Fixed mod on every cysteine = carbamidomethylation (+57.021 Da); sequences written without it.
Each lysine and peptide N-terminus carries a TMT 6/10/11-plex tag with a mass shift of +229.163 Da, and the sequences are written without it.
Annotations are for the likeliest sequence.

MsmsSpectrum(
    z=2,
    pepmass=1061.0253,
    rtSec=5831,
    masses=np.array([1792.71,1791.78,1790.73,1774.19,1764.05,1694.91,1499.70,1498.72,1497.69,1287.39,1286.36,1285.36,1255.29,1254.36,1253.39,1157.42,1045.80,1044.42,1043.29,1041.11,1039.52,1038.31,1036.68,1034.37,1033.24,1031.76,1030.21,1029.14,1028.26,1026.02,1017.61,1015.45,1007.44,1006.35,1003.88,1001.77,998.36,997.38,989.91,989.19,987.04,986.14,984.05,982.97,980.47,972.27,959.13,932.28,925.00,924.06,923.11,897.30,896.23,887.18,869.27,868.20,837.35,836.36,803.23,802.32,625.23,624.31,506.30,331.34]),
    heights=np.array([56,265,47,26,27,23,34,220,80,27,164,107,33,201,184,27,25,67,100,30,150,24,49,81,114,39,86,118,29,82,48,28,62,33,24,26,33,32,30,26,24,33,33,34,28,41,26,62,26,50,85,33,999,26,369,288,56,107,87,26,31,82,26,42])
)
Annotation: 624.31 -> b4 | 625.23 -> b4 M+1 | 836.36 -> b6 | 837.35 -> b6 M+1 | 868.20 -> y8 | 896.23 -> y18^2+ | 923.11 -> b7 | 924.06 -> b7 M+1 | 980.47 -> b8 | 1253.39 -> b11 | 1285.36 -> y13 | 1497.69 -> y15 | 1790.73 -> y18
Likeliest peptide: TPPVPDSGSAN(deam)GSFFAPSR - 55%
Measured neutral mass: 2120.036 Da

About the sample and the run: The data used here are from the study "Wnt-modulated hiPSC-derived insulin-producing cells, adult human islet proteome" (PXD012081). Organism(s): Homo sapiens. enzyme=trypsin. MS instrument: Orbitrap Fusion | fragmentation: CID. Low-resolution MS/MS; allow 0.5 m/z on fragment masses.